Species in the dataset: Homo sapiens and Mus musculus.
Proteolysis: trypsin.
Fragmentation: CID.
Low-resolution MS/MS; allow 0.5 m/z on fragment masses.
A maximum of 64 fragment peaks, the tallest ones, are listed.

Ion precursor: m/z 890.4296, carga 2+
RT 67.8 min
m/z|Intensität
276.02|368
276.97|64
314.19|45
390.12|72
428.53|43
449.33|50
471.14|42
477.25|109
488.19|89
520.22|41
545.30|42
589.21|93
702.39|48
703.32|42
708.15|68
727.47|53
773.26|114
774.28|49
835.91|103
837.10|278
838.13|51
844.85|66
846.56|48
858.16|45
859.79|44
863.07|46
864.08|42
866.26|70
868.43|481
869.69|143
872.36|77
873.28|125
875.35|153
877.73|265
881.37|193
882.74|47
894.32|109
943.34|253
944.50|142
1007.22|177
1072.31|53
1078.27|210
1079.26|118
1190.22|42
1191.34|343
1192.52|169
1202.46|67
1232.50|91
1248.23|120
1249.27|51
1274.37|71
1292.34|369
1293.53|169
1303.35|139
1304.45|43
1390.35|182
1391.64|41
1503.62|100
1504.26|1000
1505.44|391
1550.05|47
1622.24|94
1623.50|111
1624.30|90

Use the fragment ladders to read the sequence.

Precursor at m/z 890.4296 and 2+, hence neutral mass 1778.845 Da.

Start at 19.018 (water plus a proton) and follow the y series from the C-terminus:
y2 276.02: +257.00 = a mass that would fit A + W, or C(+57.02) + P, or E + Q, or R + T
y4 488.19: +212.17 = a mass that would fit D + P, or L/I + V
y5 589.21: +101.02 = T
y6 702.39: +113.18 = L/I
y7 773.26: +70.87 = A
y9 943.34: +170.08 = a mass that would fit A + V, or G + L/I
y10 1072.31: +128.97 = E
y11 1232.50: +160.19 = C(+57.02)
y12 1303.35: +70.85 = A
y13 1390.35: +87.00 = S
Delta mass, final y ion to intact peptide (MH+): 389.50 = C(+57.02) with the terminal +229.16

b series from the N-terminal end, starting value H+ (1.007):
b1 390.12: +389.11 = C(+57.02) with the terminal +229.16
b2 477.25: +87.13 = S
b4 708.15: +230.90 = a mass that would fit A + C(+57.02)
b5 837.10: +128.95 = E
b6 894.32: +57.22 = G
b7 1007.22: +112.90 = L/I
b8 1078.27: +71.05 = A
b9 1191.34: +113.07 = L/I
b10 1292.34: +101.00 = T
b12 1504.26: +211.92 = a mass that would fit D + P, or L/I + V
MH+ - H2O - last b ion: 257.58 = a mass that would fit A + W, or C(+57.02) + P, or E + Q, or R + T

The steps fix [TMT6plex]-C[Carbamidomethyl]SAC[Carbamidomethyl]EGLALT[211.92 Da][257.00 Da], where a mass stands for residues that they leave open. I and L are not distinguished.

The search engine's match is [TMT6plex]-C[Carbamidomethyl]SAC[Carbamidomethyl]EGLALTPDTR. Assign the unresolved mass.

PD weighs 212.080, for the gap of 211.92.
TR weighs 257.149, for the gap of 257.00.
Whole peptide: calculated 1778.849 Da, measured 1778.845.

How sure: 0.99
Interpreted peaks:
  276.02 y2
  488.19 y4
  589.21 y5
  702.39 y6
  773.26 y7
  943.34 y9
  1072.31 y10
  1232.50 y11
  1303.35 y12
  1390.35 y13
  390.12 b1
  477.25 b2
  708.15 b4
  837.10 b5
  894.32 b6
  1007.22 b7
  1078.27 b8
  1191.34 b9
  1292.34 b10
  1504.26 b12
  471.14 y4-NH3
  1274.37 b10-H2O
  520.22 a3
  866.26 a6
  881.37 precursor-H2O(2+)
  774.28 y7 M+1
  838.13 b5 M+1
  944.50 y9 M+1
  1079.26 b8 M+1
  1192.52 b9 M+1
  1293.53 b10 M+1
  1304.45 y12 M+1
  1505.44 b12 M+1